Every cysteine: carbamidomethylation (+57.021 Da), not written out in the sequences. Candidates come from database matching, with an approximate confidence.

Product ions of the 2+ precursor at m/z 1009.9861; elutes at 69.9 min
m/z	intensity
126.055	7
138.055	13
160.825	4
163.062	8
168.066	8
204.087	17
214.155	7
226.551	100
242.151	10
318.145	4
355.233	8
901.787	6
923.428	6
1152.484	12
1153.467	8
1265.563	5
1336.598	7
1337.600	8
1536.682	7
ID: QLLQAEAIDVCQIDSCR [probable, 90%]
Precursor mass error: +0.8 ppm; Matched intensity: 26%; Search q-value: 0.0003; From protein: L-fuconate dehydratase (FOMPIDRAFT_1056027, S8DII5)
Annotation:
ion	m/z
y9	1152.484
y10	1265.563
y11	1336.598
y13	1536.682
b2	242.151
b3	355.233
a2	214.155
y11 M+1	1337.600

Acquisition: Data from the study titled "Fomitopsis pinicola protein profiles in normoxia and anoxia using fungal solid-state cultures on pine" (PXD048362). Sampled organism(s): Fomitopsis pinicola. The protease used was trypsin. Source instrument: Orbitrap Exploris 480.